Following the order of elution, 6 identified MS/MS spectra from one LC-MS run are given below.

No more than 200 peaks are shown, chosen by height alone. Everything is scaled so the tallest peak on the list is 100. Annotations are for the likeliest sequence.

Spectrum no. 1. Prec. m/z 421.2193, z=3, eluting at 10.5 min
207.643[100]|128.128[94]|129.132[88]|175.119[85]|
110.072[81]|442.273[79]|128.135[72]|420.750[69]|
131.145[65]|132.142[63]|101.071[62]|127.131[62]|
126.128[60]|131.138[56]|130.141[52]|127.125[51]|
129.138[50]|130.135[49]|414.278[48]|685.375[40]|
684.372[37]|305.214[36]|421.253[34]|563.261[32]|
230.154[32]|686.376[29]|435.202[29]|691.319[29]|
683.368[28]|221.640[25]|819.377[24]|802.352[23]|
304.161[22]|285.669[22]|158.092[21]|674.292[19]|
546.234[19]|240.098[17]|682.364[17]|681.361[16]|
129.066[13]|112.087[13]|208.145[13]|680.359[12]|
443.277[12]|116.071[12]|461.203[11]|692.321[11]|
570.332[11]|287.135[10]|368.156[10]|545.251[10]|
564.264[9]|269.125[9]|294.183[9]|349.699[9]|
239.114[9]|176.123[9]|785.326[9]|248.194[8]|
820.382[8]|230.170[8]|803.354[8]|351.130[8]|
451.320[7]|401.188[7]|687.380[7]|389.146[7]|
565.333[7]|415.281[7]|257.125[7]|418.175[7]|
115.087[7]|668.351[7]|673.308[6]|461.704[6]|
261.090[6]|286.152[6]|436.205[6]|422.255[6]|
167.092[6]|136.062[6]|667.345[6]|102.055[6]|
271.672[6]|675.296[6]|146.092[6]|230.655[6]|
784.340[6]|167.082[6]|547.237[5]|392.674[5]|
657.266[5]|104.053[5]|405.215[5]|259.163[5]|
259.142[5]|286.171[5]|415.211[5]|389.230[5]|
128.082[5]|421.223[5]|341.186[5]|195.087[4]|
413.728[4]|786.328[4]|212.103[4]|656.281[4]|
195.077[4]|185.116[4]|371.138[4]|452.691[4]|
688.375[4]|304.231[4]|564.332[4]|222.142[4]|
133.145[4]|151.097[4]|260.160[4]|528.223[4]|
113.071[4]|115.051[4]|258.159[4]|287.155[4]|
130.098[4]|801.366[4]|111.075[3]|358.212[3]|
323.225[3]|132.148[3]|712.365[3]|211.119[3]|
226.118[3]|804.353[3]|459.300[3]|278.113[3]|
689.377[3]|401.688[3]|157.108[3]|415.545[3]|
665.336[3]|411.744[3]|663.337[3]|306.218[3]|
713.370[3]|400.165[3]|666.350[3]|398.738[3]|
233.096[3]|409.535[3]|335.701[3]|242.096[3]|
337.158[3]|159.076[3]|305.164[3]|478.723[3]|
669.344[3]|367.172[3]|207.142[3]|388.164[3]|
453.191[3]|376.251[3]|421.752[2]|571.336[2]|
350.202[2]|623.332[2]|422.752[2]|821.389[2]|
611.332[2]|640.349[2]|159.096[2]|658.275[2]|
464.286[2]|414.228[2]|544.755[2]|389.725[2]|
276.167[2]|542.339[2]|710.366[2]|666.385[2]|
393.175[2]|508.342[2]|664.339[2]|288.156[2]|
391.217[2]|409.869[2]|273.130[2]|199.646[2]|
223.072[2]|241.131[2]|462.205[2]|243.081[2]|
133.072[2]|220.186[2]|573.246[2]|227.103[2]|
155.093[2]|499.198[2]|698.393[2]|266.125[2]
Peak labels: 175.119 [y1 +R], 304.161 [y2 +E], 435.202 [y3 +M], 563.261 [y4 +Q], 691.319 [y5 +Q], 819.377 [y6 +Q], 442.273 [b1 +[TMTpro]-H], 221.640 [b1++], 570.332 [b2 +Q], 285.669 [b2++], 698.393 [b3 +Q], 349.699 [b3++], 413.728 [b4++ +Q], 157.108 [y1-H2O], 158.092 [y1-NH3], 286.152 [y2-H2O], 287.135 [y2-NH3], 418.175 [y3-NH3], 545.251 [y4-H2O], 546.234 [y4-NH3], 273.130 [y4-H2O++], 673.308 [y5-H2O], 674.292 [y5-NH3], 337.158 [y5-H2O++], 801.366 [y6-H2O], 802.352 [y6-NH3], 401.188 [y6-H2O++], 681.361 [b3-NH3], 341.186 [b3-NH3++], 405.215 [b4-NH3++], 414.278 [a1], 542.339 [a2], 415.211 [precursor-NH3+++], 233.096 [internal ME-CO], 243.081 [internal ME-H2O], 257.125 [internal QQ], 261.090 [internal ME], 371.138 [internal QME-H2O], 388.164 [internal QQM], 389.146 [internal QME], 101.071 [imm Q], 102.055 [imm E], 104.053 [imm M], 110.072 [imm H], 112.087 [imm R-NH3], 305.214 [whole tag], 126.128 [reporter], 127.125 [reporter], 127.131 [reporter], 128.128 [reporter], 128.135 [reporter], 129.132 [reporter], 129.138 [reporter], 130.135 [reporter], 130.141 [reporter], 131.138 [reporter], 131.145 [reporter], 132.142 [reporter], 132.148 [reporter], 133.145 [reporter], 111.075 [imm H M+1], 159.096 [y1-NH3 M+1], 176.123 [y1 M+1], 222.142 [b1++ M+1], 286.171 [b2++ M+1], 305.164 [y2 M+1], 306.218 [whole tag M+1], 350.202 [b3++ M+1], 401.688 [y6-H2O++ M+1], 414.228 [b4++ M+1], 415.281 [a1 M+1], 415.545 [precursor-NH3+++ M+1], 436.205 [y3 M+1], 443.277 [b1 M+1], 547.237 [y4-NH3 M+1], 564.264 [y4 M+1], 571.336 [b2 M+1], 675.296 [y5-NH3 M+1], 682.364 [b3-NH3 M+1], 692.321 [y5 M+1], 803.354 [y6-NH3 M+1], 804.353 [y6-NH3 M+2], 820.382 [y6 M+1], 821.389 [y6 M+2]
Call: [TMTpro]-HQQQMER with an M+1 precursor, 99%
Formula: C45[13C]7H86N16[15N]2O16S
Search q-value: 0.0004

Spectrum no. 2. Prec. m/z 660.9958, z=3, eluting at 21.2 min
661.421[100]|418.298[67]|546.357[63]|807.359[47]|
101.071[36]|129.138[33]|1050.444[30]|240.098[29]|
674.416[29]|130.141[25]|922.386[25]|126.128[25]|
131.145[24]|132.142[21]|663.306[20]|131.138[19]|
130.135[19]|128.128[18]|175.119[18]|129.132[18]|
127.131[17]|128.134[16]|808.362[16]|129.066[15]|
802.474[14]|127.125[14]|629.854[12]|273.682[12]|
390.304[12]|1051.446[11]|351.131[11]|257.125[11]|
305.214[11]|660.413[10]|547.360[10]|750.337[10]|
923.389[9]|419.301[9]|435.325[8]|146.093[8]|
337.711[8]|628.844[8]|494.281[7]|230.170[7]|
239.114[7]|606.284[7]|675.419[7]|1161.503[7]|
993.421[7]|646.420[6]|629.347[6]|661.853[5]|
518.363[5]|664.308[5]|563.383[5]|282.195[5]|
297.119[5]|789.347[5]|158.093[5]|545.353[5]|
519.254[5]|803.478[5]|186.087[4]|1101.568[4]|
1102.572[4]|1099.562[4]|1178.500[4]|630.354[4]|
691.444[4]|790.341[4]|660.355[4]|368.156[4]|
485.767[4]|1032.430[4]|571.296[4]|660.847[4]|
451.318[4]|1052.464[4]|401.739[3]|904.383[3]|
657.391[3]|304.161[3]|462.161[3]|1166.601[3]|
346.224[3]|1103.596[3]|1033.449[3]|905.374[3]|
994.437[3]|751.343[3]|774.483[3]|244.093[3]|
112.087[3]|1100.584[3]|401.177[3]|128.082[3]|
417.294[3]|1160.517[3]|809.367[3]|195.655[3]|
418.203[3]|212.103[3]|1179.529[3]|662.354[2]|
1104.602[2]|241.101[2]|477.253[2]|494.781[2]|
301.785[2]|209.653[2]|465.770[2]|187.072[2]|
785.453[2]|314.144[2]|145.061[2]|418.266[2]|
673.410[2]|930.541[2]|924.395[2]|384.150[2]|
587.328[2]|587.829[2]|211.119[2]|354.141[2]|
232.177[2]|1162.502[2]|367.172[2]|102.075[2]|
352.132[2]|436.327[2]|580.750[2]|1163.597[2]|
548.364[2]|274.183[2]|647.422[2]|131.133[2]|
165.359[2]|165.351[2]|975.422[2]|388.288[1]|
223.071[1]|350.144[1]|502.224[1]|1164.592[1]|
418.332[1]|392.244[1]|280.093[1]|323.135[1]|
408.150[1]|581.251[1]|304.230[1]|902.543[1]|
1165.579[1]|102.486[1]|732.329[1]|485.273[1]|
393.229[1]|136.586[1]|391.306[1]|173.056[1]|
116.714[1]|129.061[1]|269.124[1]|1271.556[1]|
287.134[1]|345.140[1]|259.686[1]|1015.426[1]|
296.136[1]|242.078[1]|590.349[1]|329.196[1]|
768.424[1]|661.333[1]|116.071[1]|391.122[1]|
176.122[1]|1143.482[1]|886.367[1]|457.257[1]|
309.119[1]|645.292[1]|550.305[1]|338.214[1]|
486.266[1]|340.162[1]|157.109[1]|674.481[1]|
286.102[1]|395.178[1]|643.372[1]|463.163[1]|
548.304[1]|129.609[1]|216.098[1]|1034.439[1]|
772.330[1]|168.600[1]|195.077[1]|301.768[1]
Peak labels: 175.119 [y1 +R], 304.161 [y2 +E], 418.203 [y3 +N], 519.254 [y4 +T], 606.284 [y5 +S], 663.306 [y6 +G], 750.337 [y7 +S], 807.359 [y8 +G], 922.386 [y9 +D], 993.421 [y10 +A], 1050.444 [y11 +G], 1178.500 [y12 +Q], 418.298 [b1 +[TMTpro]-L], 546.357 [b2 +Q], 674.416 [b3 +Q], 802.474 [b4 +Q], 930.541 [b5 +Q], 157.109 [y1-H2O], 158.093 [y1-NH3], 287.134 [y2-NH3], 401.177 [y3-NH3], 502.224 [y4-NH3], 645.292 [y6-H2O], 732.329 [y7-H2O], 789.347 [y8-H2O], 395.178 [y8-H2O++], 904.383 [y9-H2O], 1032.430 [y11-H2O], 580.750 [y12-H2O++], 657.391 [b3-NH3], 785.453 [b4-NH3], 390.304 [a1], 518.363 [a2], 646.420 [a3], 774.483 [a4], 902.543 [a5], 129.066 [internal GA], 145.061 [internal GS], 173.056 [internal DG], 186.087 [internal QG], 187.072 [internal AD], 216.098 [internal TN], 244.093 [internal NE], 257.125 [internal QQ], 314.144 [internal QQG], 345.140 [internal TNE], 101.071 [imm Q], 112.087 [imm R-NH3], 305.214 [whole tag], 126.128 [reporter], 127.125 [reporter], 127.131 [reporter], 128.128 [reporter], 128.134 [reporter], 129.132 [reporter], 129.138 [reporter], 130.135 [reporter], 130.141 [reporter], 131.133 [reporter], 131.138 [reporter], 131.145 [reporter], 132.142 [reporter], 102.075 [imm Q M+1], 176.122 [y1 M+1], 391.306 [a1 M+1], 419.301 [b1 M+1], 547.360 [b2 M+1], 548.364 [b2 M+2], 581.251 [y12-H2O++ M+1], 647.422 [a3 M+1], 664.308 [y6 M+1], 675.419 [b3 M+1], 751.343 [y7 M+1], 803.478 [b4 M+1], 808.362 [y8 M+1], 809.367 [y8 M+2], 923.389 [y9 M+1], 924.395 [y9 M+2], 1051.446 [y11 M+1]
Call: [TMTpro]-LQQQQGADGSGSTNER with an M+1 precursor, 99%
Formula: C72[13C]7H131N25[15N]2O32
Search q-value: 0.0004

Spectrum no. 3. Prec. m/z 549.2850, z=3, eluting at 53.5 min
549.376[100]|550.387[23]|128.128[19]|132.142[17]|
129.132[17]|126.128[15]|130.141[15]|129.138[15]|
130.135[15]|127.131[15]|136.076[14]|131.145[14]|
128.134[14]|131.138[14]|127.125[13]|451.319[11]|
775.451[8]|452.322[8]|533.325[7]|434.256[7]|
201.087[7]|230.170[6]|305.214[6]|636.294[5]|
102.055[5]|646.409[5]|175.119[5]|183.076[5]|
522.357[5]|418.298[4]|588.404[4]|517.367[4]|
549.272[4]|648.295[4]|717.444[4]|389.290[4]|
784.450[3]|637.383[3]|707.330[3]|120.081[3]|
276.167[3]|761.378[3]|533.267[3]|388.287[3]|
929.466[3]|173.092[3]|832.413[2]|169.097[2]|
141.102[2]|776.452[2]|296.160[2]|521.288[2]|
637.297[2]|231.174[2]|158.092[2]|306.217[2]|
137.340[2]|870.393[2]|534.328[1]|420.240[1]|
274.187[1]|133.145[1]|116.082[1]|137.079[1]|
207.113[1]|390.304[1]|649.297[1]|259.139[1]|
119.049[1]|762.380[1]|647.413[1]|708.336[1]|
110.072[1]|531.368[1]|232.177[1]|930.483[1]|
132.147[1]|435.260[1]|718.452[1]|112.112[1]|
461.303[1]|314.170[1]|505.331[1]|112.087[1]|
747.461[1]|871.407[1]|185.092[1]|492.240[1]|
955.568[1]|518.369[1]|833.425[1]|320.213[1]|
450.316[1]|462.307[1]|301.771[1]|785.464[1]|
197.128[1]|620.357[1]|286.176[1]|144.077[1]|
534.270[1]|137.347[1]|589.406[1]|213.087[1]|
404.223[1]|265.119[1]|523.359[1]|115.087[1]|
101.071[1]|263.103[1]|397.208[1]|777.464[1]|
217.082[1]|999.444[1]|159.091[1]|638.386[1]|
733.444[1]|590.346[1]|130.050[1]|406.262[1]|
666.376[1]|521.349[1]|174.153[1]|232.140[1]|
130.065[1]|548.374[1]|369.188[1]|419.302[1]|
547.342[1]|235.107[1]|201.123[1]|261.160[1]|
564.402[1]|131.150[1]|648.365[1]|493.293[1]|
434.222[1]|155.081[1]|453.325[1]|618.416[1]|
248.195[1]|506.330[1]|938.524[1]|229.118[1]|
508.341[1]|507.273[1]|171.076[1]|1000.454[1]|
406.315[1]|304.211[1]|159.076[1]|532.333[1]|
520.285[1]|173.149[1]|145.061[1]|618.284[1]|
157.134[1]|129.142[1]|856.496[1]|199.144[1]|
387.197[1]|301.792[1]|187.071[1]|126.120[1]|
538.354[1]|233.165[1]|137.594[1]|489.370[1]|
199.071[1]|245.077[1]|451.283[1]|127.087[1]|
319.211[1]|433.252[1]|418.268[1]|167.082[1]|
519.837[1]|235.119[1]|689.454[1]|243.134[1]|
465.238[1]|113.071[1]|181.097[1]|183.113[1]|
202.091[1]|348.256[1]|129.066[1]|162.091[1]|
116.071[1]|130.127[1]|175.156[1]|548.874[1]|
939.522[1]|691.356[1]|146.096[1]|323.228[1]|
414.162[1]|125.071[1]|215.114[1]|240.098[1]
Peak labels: 175.119 [y1 +R], 276.167 [y2 +T], 492.240 [y4 +SE], 636.294 [y6 +SG], 707.330 [y7 +A], 870.393 [y8 +Y], 999.444 [y9 +E], 434.256 [b1 +[TMTpro]-E], 533.325 [b2 +V], 646.409 [b3 +L], 775.451 [b4 +E], 158.092 [y1-NH3], 259.139 [y2-NH3], 387.197 [y3-H2O], 618.284 [y6-H2O], 406.262 [a1], 505.331 [a2], 618.416 [a3], 747.461 [a4], 102.055 [imm E], 112.087 [imm R-NH3], 136.076 [imm Y], 305.214 [whole tag], 126.120 [reporter], 126.128 [reporter], 127.125 [reporter], 127.131 [reporter], 128.128 [reporter], 128.134 [reporter], 129.132 [reporter], 129.138 [reporter], 129.142 [reporter], 130.135 [reporter], 130.141 [reporter], 131.138 [reporter], 131.145 [reporter], 131.150 [reporter], 132.142 [reporter], 132.147 [reporter], 133.145 [reporter], 137.079 [imm Y M+1], 306.217 [whole tag M+1], 435.260 [b1 M+1], 506.330 [a2 M+1], 534.328 [b2 M+1], 637.297 [y6 M+1], 647.413 [b3 M+1], 708.336 [y7 M+1], 776.452 [b4 M+1], 1000.454 [y9 M+1]
Call: [TMTpro]-EVLEYASGSETR with an M+1 precursor, 99%
Formula: C64[13C]7H114N16[15N]2O26
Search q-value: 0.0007

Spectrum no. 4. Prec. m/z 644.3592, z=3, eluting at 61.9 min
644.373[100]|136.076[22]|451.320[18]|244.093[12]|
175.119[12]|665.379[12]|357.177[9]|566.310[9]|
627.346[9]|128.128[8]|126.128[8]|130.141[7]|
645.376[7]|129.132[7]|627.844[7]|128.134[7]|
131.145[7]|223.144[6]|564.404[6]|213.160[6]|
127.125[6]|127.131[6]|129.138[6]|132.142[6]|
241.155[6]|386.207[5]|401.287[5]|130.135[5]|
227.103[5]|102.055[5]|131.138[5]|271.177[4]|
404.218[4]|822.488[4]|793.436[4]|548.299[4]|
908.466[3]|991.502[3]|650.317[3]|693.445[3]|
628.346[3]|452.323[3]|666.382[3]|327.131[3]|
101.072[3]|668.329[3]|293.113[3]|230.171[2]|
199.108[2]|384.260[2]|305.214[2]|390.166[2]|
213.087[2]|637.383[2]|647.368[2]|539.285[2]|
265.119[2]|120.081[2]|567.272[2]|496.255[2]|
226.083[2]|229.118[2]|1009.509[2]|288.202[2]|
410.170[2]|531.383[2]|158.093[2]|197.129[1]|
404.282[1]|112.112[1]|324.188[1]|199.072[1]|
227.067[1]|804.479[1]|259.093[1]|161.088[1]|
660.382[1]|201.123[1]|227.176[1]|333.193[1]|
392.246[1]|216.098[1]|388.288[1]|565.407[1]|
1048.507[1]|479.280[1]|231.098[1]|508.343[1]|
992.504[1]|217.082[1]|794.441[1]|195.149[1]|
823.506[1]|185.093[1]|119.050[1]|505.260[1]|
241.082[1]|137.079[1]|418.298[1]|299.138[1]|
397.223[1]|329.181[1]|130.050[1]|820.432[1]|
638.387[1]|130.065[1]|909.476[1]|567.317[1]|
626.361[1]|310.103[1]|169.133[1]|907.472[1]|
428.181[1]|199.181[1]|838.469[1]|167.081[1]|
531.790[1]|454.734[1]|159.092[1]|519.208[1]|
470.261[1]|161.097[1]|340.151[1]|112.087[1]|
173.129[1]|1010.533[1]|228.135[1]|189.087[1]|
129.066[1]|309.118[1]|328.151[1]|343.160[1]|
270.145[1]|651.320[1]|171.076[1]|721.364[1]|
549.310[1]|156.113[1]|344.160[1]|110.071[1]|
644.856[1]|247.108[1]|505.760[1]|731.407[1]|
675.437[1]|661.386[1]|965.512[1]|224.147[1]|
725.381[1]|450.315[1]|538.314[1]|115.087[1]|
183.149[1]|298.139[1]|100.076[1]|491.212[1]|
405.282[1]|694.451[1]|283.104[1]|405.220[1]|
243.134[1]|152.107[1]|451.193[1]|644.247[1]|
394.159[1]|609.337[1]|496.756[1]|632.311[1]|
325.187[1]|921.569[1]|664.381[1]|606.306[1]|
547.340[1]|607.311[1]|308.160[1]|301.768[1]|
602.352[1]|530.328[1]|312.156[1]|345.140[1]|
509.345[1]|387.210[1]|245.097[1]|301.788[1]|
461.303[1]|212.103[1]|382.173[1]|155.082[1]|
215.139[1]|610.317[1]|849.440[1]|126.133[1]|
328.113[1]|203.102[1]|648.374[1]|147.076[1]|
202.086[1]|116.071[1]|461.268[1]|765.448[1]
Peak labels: 451.320 [y1 +K[TMTpro]], 564.404 [y2 +I], 693.445 [y3 +E], 822.488 [y4 +E], 392.246 [b1 +[TMTpro]-S], 479.280 [b2 +S], 566.310 [b3 +S], 665.379 [b4 +V], 793.436 [b5 +Q], 908.466 [b6 +D], 1009.509 [b7 +T], 675.437 [y3-H2O], 804.479 [y4-H2O], 461.268 [b2-H2O], 548.299 [b3-H2O], 647.368 [b4-H2O], 991.502 [b7-H2O], 538.314 [a3], 637.383 [a4], 327.131 [internal QDT-H2O], 343.160 [internal VQD], 345.140 [internal QDT], 101.072 [imm Q], 102.055 [imm E], 305.214 [whole tag], 126.128 [reporter], 126.133 [reporter], 127.125 [reporter], 127.131 [reporter], 128.128 [reporter], 128.134 [reporter], 129.132 [reporter], 129.138 [reporter], 130.135 [reporter], 130.141 [reporter], 131.138 [reporter], 131.145 [reporter], 132.142 [reporter], 452.323 [y1 M+1], 565.407 [y2 M+1], 567.317 [b3 M+1], 638.387 [a4 M+1], 648.374 [b4-H2O M+1], 666.382 [b4 M+1], 694.451 [y3 M+1], 794.441 [b5 M+1], 909.476 [b6 M+1], 992.504 [b7-H2O M+1]
Call: [TMTpro]-SSSVQDTVEEIK[TMTpro] with an M+1 precursor, 99%
Formula: C70[13C]14H142N16[15N]4O30
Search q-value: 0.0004

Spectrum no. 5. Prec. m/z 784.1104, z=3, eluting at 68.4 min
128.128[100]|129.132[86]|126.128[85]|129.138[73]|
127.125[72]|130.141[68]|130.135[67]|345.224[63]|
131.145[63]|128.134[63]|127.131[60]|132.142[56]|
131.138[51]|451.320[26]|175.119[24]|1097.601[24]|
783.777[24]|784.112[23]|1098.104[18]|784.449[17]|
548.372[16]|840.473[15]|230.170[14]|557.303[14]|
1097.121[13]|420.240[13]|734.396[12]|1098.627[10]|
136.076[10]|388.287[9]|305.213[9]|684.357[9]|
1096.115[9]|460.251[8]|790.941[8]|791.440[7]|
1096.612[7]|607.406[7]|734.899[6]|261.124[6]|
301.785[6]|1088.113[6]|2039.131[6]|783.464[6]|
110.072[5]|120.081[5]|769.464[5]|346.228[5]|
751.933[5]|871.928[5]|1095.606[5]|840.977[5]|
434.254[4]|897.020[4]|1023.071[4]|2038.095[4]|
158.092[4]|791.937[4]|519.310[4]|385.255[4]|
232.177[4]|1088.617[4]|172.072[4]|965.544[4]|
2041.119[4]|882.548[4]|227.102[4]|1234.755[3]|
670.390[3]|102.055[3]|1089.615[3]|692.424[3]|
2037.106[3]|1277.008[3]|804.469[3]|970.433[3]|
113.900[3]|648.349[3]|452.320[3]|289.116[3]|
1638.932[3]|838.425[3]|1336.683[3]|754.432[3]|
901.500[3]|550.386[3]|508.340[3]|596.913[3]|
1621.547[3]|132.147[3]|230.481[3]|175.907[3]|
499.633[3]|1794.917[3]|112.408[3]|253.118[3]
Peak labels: 175.119 [y1 +R], 345.224 [y3 +GI], 460.251 [y4 +N[Deamidated]], 557.303 [y5 +P], 670.390 [y6 +L], 769.464 [y7 +V], 882.548 [y8 +I], 965.544 [y14++], 420.240 [b1 +[TMTpro]-D], 519.310 [b2 +V], 648.349 [b3 +E], 734.396 [b7++], 790.941 [b8++ +I], 840.473 [b9++ +V], 897.020 [b10++ +L], 1088.113 [b14++], 158.092 [y1-NH3], 783.777 [precursor+++], 102.055 [imm E], 305.213 [whole tag], 126.128 [reporter], 127.125 [reporter], 127.131 [reporter], 128.128 [reporter], 128.134 [reporter], 129.132 [reporter], 129.138 [reporter], 130.135 [reporter], 130.141 [reporter], 131.138 [reporter], 131.145 [reporter], 132.142 [reporter], 132.147 [reporter], 346.228 [y3 M+1], 734.899 [b7++ M+1], 784.112 [precursor+++ M+1], 784.449 [precursor+++ M+2], 791.440 [b8++ M+1], 791.937 [b8++ M+2], 840.977 [b9++ M+1], 1088.617 [b14++ M+1]
Call: [TMTpro]-DVEEEK[TMTpro]EIVLPN[Deamidated]GIR with an M+1 precursor, 90%
Formula: C91[13C]14H175N21[15N]4O34

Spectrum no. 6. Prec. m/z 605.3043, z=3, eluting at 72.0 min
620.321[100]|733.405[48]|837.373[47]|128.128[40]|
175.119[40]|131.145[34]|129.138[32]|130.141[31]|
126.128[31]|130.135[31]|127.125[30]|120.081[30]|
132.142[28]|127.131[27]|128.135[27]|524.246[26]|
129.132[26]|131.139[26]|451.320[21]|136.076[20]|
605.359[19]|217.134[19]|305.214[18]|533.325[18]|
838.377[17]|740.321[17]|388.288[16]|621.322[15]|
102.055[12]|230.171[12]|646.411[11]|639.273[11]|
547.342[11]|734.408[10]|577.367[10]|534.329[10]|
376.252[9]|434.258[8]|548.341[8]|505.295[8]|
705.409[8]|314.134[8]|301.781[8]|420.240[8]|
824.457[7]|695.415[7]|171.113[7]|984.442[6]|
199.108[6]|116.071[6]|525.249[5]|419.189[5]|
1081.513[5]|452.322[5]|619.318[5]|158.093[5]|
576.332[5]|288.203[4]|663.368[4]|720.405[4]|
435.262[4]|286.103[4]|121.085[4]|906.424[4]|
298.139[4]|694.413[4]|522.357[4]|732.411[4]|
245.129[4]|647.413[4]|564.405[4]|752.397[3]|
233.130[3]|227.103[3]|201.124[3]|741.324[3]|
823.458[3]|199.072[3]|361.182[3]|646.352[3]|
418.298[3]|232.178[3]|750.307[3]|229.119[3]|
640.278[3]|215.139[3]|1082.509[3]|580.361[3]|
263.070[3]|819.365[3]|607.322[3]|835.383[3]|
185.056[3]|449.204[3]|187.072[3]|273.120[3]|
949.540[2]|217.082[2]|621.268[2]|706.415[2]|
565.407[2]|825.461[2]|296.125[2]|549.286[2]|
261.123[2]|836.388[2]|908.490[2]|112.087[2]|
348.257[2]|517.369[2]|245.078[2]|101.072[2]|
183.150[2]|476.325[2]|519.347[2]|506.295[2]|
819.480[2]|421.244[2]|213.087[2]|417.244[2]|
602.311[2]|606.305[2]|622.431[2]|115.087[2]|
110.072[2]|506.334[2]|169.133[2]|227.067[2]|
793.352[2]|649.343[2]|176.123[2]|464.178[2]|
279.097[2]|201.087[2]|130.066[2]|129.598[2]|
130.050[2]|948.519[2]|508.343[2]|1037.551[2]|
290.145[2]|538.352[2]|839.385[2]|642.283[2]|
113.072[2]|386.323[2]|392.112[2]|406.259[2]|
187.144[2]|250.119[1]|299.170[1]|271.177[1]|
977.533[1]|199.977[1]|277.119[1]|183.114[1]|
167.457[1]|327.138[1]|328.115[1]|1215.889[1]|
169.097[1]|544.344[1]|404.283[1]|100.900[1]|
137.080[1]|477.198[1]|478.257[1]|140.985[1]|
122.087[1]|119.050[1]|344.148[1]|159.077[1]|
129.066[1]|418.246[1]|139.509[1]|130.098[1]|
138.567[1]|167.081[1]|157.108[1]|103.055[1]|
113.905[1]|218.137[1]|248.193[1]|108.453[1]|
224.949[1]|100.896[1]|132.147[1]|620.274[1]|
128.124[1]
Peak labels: 175.119 [y1 +R], 290.145 [y2 +D], 361.182 [y3 +A], 524.246 [y4 +Y], 639.273 [y5 +D], 740.321 [y6 +T], 837.373 [y7 +P], 419.189 [y7++], 984.442 [y8 +F], 376.252 [b1 +[TMTpro]-A], 505.295 [b2 +E], 620.321 [b3 +D], 733.405 [b4 +L], 977.533 [b6 +PF], 157.108 [y1-H2O], 158.093 [y1-NH3], 273.120 [y2-NH3], 621.268 [y5-H2O], 819.365 [y7-H2O], 602.311 [b3-H2O], 348.257 [a1], 705.409 [a4], 159.077 [internal AD-CO], 171.113 [internal PT-CO], 187.072 [internal AD], 199.072 [internal TD-H2O], 199.108 [internal PT], 201.124 [internal DL-CO], 217.082 [internal TD], 217.134 [internal PF-CO], 227.067 [internal ED-H2O], 229.119 [internal DL], 245.078 [internal ED], 245.129 [internal PF], 279.097 [internal DY], 296.125 [internal PTD-H2O], 314.134 [internal PTD], 477.198 [internal PTDY], 102.055 [imm E], 112.087 [imm R-NH3], 120.081 [imm F], 136.076 [imm Y], 305.214 [whole tag], 126.128 [reporter], 127.125 [reporter], 127.131 [reporter], 128.124 [reporter], 128.128 [reporter], 128.135 [reporter], 129.132 [reporter], 129.138 [reporter], 130.135 [reporter], 130.141 [reporter], 131.139 [reporter], 131.145 [reporter], 132.142 [reporter], 132.147 [reporter], 121.085 [imm F M+1], 137.080 [imm Y M+1], 176.123 [y1 M+1], 218.137 [internal PF-CO M+1], 506.295 [b2 M+1], 525.249 [y4 M+1], 621.322 [b3 M+1], 640.278 [y5 M+1], 706.415 [a4 M+1], 734.408 [b4 M+1], 741.324 [y6 M+1], 838.377 [y7 M+1], 839.385 [y7 M+2]
Call: [TMTpro]-AEDLPFPTDYADR, 99%
Formula: C75[13C]7H121N17[15N]2O27
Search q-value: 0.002

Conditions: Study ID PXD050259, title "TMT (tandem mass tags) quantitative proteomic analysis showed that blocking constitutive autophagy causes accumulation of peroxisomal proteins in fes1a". Taxon: Arabidopsis thaliana. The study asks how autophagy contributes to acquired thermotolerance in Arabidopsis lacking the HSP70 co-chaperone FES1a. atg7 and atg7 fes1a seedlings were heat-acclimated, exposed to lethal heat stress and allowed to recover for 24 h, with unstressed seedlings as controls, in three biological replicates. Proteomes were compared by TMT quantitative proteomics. The sample: material: seedlings; medium: MS solid medium. The proteins had been digested by trypsin. The instrument in this experiment was Q Exactive HF; ions were fragmented by HCD.